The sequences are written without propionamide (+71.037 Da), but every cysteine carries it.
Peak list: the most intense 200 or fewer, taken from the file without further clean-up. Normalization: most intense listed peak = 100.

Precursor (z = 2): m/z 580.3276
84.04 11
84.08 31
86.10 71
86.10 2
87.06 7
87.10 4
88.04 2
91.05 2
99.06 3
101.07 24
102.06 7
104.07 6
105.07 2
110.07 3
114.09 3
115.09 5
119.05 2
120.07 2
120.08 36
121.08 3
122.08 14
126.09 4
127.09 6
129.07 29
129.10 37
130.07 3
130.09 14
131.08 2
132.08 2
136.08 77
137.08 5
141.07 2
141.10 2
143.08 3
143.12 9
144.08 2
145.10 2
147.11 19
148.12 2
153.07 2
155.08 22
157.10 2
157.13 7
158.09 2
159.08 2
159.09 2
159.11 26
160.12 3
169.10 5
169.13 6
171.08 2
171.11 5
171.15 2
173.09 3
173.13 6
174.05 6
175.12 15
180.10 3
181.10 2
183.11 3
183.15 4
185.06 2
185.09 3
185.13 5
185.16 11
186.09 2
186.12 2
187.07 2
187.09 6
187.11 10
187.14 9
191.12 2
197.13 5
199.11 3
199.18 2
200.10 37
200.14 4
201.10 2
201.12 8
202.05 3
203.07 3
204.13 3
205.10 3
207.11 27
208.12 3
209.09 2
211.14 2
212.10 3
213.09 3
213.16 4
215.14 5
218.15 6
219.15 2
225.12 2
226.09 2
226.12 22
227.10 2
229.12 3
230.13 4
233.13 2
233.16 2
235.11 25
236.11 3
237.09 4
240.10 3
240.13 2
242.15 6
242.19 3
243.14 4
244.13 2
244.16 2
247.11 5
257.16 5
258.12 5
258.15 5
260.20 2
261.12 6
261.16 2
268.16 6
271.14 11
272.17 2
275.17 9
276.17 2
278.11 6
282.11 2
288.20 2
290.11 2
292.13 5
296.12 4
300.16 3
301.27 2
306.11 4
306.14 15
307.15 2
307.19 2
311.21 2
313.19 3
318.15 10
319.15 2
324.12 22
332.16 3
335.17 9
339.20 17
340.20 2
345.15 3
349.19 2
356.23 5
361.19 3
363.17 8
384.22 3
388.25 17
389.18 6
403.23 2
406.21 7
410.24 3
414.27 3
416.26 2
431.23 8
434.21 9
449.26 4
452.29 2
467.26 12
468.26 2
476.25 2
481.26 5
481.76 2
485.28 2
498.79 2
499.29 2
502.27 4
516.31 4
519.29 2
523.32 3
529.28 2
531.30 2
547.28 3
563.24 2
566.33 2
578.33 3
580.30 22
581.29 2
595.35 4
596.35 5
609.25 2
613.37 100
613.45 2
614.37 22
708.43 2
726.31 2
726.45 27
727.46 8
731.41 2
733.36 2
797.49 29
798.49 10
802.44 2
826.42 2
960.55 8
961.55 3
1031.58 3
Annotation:
147.11 y1
275.17 y2
388.25 y3
516.31 y4
613.37 y5
307.19 y5++
726.45 y6
797.49 y7
960.55 y8
129.07 b2
200.10 b3
363.17 b4
434.21 b5
129.10 y1-H2O
130.09 y1-NH3
257.16 y2-H2O
258.15 y2-NH3
499.29 y4-NH3
345.15 b4-H2O
529.28 b6-H2O
101.07 a2
335.17 a4
406.21 a5
115.09 AA-CO internal
143.08 AA internal
157.13 AL-CO internal
183.15 LP-CO internal
185.13 AL internal
207.11 AY-CO internal
211.14 LP internal
226.12 PQ internal
235.11 AY internal
242.15 QL internal
306.14 AAY internal
339.20 LPQ internal
410.24 ALPQ internal
452.29 LPQL internal
467.26 PQLQ internal
84.04 imm(Q-NH3)
84.08 imm(K-NH3)
86.10 imm(L/I)
136.08 imm(Y)
87.10 imm(L/I) M+1
137.08 imm(Y) M+1
148.12 y1 M+1
201.10 b3 M+1
208.12 AY-CO internal M+1
236.11 AY internal M+1
307.15 AAY internal M+1
340.20 LPQ internal M+1
614.37 y5 M+1
727.46 y6 M+1
798.49 y7 M+1
961.55 y8 M+1
First choice: GAAYALPQLQK
Confidence: 99%
PTMs: none
Monoisotopic mass: 1158.6397 Da
Share of listed intensity explained: 56%
Bond coverage: 9 of 10
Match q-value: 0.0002
Measured neutral mass: 1158.641 Da
Residues whose order the peaks leave open: G1-A2

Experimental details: Conditions of this sample: method: Q Exactive HF. Cleaved with trypsin. Fragmentation by HCD.